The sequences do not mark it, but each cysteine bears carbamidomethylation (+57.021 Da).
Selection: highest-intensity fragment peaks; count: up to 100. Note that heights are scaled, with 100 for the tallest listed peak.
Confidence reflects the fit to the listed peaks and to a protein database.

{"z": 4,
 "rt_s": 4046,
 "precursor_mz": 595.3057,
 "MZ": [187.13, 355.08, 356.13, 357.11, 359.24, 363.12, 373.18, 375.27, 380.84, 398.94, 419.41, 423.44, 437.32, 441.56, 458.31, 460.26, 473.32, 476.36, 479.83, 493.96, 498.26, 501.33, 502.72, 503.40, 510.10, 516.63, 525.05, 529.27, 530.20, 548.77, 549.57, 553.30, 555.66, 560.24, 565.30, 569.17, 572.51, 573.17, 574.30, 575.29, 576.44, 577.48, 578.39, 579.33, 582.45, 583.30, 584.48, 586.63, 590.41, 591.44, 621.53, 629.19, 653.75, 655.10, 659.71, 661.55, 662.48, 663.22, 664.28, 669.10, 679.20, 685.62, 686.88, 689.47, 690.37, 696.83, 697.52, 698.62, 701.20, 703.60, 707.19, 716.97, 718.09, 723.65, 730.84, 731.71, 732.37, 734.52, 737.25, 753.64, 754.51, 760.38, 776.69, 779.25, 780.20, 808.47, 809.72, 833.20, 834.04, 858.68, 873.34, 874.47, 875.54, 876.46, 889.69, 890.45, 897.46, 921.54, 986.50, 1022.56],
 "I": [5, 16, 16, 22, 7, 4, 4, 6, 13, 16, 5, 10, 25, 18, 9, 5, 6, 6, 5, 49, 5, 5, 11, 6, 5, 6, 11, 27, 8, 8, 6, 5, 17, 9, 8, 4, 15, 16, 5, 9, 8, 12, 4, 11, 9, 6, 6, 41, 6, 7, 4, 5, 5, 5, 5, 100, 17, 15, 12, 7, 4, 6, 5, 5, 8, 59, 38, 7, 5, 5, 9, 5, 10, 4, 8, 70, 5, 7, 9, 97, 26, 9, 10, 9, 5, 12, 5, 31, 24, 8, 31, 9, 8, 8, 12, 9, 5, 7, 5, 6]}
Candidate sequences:
1. VCQDCPLLAPLN[Deamidated]DTRVVHAAK: 55%
2. none of these: 45%
Observed mass: 2377.194 Da
Explained peaks: {"y12+++ or y8++": 441.56, "b8++": 493.96, "y12++": 661.55, "b5": 663.22, "y13++": 696.83, "y19+++": 707.19, "y14++": 753.64, "b6 or y20+++": 760.38, "y16++": 858.68, "b7": 873.34, "b7 13C": 874.47, "b8": 986.50}

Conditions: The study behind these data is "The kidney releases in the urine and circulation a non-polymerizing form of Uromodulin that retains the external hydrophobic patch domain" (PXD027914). The sample was taken from Homo sapiens. Sample details: method: Orbitrap Fusion Lumos, trypsin digest, CID. Protein cleavage by trypsin. Fragmentation by CID. Fragment m/z values are accurate only to about 0.5.